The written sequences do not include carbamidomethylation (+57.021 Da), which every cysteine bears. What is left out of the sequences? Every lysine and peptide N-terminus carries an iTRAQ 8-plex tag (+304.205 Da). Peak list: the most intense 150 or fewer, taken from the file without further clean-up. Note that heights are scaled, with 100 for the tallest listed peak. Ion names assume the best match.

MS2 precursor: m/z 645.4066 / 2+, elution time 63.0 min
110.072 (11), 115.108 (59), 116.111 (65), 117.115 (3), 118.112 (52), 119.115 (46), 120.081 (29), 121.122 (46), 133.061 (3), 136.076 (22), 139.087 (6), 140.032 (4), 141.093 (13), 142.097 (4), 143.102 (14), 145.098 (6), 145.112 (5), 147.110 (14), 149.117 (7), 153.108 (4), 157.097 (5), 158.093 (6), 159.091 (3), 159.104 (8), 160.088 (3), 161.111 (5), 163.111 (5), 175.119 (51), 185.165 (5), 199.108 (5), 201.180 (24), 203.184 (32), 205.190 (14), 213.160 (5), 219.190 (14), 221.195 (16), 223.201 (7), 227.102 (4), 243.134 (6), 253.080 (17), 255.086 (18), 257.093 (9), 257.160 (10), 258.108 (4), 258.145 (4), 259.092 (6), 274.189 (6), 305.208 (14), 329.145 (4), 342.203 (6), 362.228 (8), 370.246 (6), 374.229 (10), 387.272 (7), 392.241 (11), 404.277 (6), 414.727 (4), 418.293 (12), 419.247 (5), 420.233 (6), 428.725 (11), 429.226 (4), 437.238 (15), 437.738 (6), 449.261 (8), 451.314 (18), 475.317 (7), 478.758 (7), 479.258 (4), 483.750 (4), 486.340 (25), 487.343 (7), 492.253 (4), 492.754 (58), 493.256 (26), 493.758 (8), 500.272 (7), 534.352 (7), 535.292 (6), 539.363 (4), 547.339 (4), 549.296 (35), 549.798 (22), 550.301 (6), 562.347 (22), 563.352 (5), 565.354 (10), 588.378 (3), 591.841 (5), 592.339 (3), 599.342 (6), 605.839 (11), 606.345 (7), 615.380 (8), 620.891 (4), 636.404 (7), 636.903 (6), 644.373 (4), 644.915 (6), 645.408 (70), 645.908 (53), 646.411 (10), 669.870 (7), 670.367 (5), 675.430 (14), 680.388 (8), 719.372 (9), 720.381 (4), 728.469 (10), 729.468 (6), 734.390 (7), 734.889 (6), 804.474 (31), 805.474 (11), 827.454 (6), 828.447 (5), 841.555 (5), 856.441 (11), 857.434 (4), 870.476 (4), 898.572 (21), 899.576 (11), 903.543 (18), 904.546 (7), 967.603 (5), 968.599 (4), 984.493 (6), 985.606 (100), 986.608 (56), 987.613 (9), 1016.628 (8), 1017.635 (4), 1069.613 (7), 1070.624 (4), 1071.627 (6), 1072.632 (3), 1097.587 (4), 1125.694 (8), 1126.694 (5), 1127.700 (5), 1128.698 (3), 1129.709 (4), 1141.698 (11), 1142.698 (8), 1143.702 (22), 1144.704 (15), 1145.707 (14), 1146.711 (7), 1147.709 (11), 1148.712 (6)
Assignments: 115.108 tag reporter, 116.111 tag reporter, 117.115 tag reporter, 118.112 tag reporter, 119.115 tag reporter, 121.122 tag reporter, 158.093 y1-17, 175.119 y1, 257.160 y2-17, 274.189 y2, 342.203 internal LEV, 370.246 y3-17, 387.272 y3, 392.241 b1, 449.261 b2, 486.340 y4, 487.343 y4 isotope, 534.352 a3, 562.347 b3, 563.352 b3 isotope, 615.380 y5, 636.404 prec-18^2, 636.903 prec-18^2 isotope, 645.408 prec^2, 645.908 prec^2 isotope, 646.411 prec^2 2nd isotope, 675.430 b4, 728.469 y6, 729.468 y6 isotope, 804.474 b5, 805.474 b5 isotope, 841.555 y7, 898.572 y8, 899.576 y8 isotope, 903.543 b6, 904.546 b6 isotope, 1016.628 b7, 1017.635 b7 isotope
Plausible peptides: {"SGLLEVLVR": "99%"}
Mods: only the fixed ones; Chemical formula: C51[13C]7H104N15[15N]O16; Theoretical neutral mass: 1288.8021 Da; Intensity explained: 39%; Bonds covered: 8 of 8; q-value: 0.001; Observed mass: 1288.799 Da

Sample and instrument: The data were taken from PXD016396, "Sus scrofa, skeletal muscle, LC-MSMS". Sample organism: Sus scrofa domesticus. Conditions of this sample: run type: fraction series; strain: Duroc x Landrace x Large White crossbred; material: longissimus dorsi skeletal muscle; multiplexed diets: control (1.31% lysine), lysine deficiency (0.83% lysine), lysine rescue, pooled reference; fraction: 12. Protease: trypsin. Instrument used: Orbitrap Fusion. Fragmentation used: HCD.